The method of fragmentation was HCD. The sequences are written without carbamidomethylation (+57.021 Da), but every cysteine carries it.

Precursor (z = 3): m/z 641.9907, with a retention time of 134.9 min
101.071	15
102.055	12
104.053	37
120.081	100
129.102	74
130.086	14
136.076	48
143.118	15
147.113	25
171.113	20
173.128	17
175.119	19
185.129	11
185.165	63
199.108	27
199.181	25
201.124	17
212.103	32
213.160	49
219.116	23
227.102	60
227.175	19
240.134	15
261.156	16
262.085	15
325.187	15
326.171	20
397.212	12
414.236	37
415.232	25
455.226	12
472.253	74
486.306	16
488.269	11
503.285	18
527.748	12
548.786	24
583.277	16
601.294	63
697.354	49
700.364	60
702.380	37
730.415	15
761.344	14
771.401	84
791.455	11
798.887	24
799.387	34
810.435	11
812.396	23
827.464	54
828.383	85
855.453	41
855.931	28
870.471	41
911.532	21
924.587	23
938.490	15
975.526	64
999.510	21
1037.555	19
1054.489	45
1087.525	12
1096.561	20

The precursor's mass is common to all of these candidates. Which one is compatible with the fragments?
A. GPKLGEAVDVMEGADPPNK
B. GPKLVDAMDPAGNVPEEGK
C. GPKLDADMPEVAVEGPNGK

C, sequence GPKLDADMPEVAVEGPNGK. The b and y ions that match come to 2 for A, 1 for B and 13 for C.

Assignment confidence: near certain, 99%
Matched peaks: 102.055 is immonium E; 104.053 is immonium M; 129.102 is y_1-H2O; 130.086 is y_1-NH3; 147.113 is y_1; 326.171 is int PEV; 397.212 is int PEVA; 415.232 is y_4; 455.226 is y_5-NH3; 472.253 is y_5; 527.748 is b_10++; 548.786 is y_11++; 601.294 is y_6; 697.354 is b_7; 700.364 is y_7; 771.401 is y_8; 812.396 is y_16-H2O++; 870.471 is y_9; 999.510 is y_10; 1054.489 is b_10; 1096.561 is y_11